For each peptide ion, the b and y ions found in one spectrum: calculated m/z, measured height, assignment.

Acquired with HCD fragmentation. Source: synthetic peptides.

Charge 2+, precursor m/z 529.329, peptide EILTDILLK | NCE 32
147.113 ... 20 y1
243.134 ... 26 b2
260.197 ... 18 y2
351.723 ... 2 y6^2
356.218 ... 2 b3
373.281 ... 14 y3
408.265 ... 16 y7^2
486.365 ... 14 y4
572.293 ... 17 b5
601.392 ... 38 y5
702.440 ... 100 y6
815.524 ... 81 y7

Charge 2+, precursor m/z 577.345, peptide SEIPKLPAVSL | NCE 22
132.102 ... 8 y1
217.082 ... 53 b2
219.134 ... 81 y2
318.202 ... 4 y3
330.166 ... 39 b3
383.229 ... 1 b7^2
412.766 ... 10 y8^2
418.747 ... 2 b8^2
427.219 ... 1 b4
468.282 ... 14 b9^2
469.308 ... 18 y9^2
486.292 ... 9 y5
511.798 ... 19 b10^2
555.314 ... 1 b5
599.376 ... 1 y6
668.398 ... 9 b6
727.471 ... 2 y7
765.451 ... 1 b7
824.524 ... 100 y8
836.488 ... 15 b8
935.556 ... 62 b9
937.608 ... 9 y9
1022.588 ... 8 b10

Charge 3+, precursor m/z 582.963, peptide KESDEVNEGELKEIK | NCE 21
147.113 ... 15 y1
173.092 ... 3 b3^2
258.145 ... 5 b2
260.197 ... 70 y2
315.713 ... 4 y5^2
389.239 ... 4 y3
401.682 ... 3 b7^2
408.745 ... 19 y7^2
460.204 ... 7 b4
466.204 ... 5 b8^2
473.266 ... 5 y8^2
517.334 ... 6 y4
530.288 ... 13 y9^2
579.822 ... 8 y10^2
589.246 ... 14 b5
630.419 ... 5 y5
644.343 ... 12 y11^2
688.315 ... 14 b6
701.857 ... 4 y12^2
744.347 ... 100 b13^2
745.373 ... 41 y13^2
800.889 ... 20 b14^2
802.358 ... 6 b7
809.894 ... 66 y14^2
816.483 ... 13 y7
931.400 ... 4 b8
945.525 ... 5 y8
1230.548 ... 5 b11

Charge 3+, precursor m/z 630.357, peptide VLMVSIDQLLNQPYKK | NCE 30
147.113 ... 34 y1
213.160 ... 87 b2
275.208 ... 9 y2
344.200 ... 15 b3
566.330 ... 8 y9^2
623.843 ... 16 y10^2
680.385 ... 17 y11^2
723.901 ... 79 y12^2
773.435 ... 72 y13^2
777.425 ... 29 y6
838.956 ... 100 y14^2
890.509 ... 29 y7
895.498 ... 25 y15^2
1003.594 ... 16 y8
1131.652 ... 14 y9
1246.679 ... 18 y10
1446.795 ... 15 y12

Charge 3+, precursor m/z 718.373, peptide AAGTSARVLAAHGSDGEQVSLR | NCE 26
143.081 ... 10 b2
175.119 ... 16 y1
414.240 ... 12 b9^2
553.807 ... 76 b12^2
582.318 ... 69 b13^2
592.786 ... 54 y11^2
625.834 ... 18 b14^2
628.305 ... 12 y12^2
683.347 ... 45 b15^2
776.379 ... 15 b17^2
788.426 ... 51 y7
827.473 ... 11 b9
840.408 ... 18 b18^2
898.510 ... 15 b10
903.453 ... 31 y8
969.548 ... 84 b11
990.485 ... 51 y9
1006.019 ... 24 y20^2
1047.506 ... 100 y10

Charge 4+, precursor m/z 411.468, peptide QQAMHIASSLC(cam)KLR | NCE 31
175.119 ... 34 y1
288.203 ... 43 y2
288.668 ... 27 y4^2
345.210 ... 13 y5^2
388.726 ... 18 y6^2
395.557 ... 35 y10^3
416.298 ... 54 y3
432.242 ... 37 y7^2
439.237 ... 12 y11^3
462.916 ... 10 y12^3
467.761 ... 58 y8^2
524.303 ... 32 y9^2
576.329 ... 100 y4
592.832 ... 20 y10^2
689.413 ... 22 y5
776.445 ... 18 y6
863.477 ... 23 y7
934.514 ... 24 y8

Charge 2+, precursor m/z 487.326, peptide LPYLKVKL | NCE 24
132.102 ... 3 y1
211.144 ... 9 b2
260.197 ... 2 y2
359.265 ... 1 y3
374.207 ... 3 b3
382.257 ... 10 y6^2
421.779 ... 15 b7^2
430.784 ... 100 y7^2
600.444 ... 6 y5
615.386 ... 1 b5
714.455 ... 3 b6
763.508 ... 19 y6
842.550 ... 2 b7
860.560 ... 15 y7

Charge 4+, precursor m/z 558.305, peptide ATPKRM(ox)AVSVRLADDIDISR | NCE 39
173.092 ... 28 b2
175.119 ... 67 y1
188.121 ... 1 y3^2
262.151 ... 27 y2
375.235 ... 100 y3
490.262 ... 57 y4
529.295 ... 1 b10^2
543.291 ... 3 b15^3
587.315 ... 2 y10^2
603.346 ... 30 y5
611.660 ... 3 y16^3
636.849 ... 6 y11^2
654.358 ... 11 y17^3
680.365 ... 30 y12^2
686.709 ... 20 y18^3
699.406 ... 7 b13^2
701.376 ... 2 b6
718.373 ... 21 y6
720.392 ... 3 y19^3
729.899 ... 8 y13^2
756.919 ... 2 b14^2
765.418 ... 10 y14^2
814.433 ... 1 b15^2
833.400 ... 8 y7
838.935 ... 2 y15^2
904.437 ... 9 y8
1017.521 ... 7 y9

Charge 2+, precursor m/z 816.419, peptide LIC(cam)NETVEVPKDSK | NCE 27
147.113 ... 4 y1
227.175 ... 14 b2
234.145 ... 20 y2
349.172 ... 8 y3
387.206 ... 13 b3
477.267 ... 4 y4
501.249 ... 1 b4
574.320 ... 100 y5
630.292 ... 10 b5
673.388 ... 17 y6
703.335 ... 58 y12^2
731.339 ... 2 b6
759.877 ... 10 y13^2
802.430 ... 26 y7
830.408 ... 2 b7
901.499 ... 17 y8
959.450 ... 7 b8
1002.547 ... 32 y9
1058.519 ... 7 b9
1131.589 ... 11 y10
1245.632 ... 23 y11
1398.693 ... 12 b12
1405.663 ... 23 y12

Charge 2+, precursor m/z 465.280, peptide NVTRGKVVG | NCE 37
175.108 ... 46 y2
214.119 ... 14 b2
378.230 ... 37 b7^2
427.764 ... 10 b8^2
471.267 ... 10 b4
528.289 ... 10 b5
656.384 ... 100 b6
716.441 ... 53 y7
755.452 ... 62 b7
815.510 ... 7 y8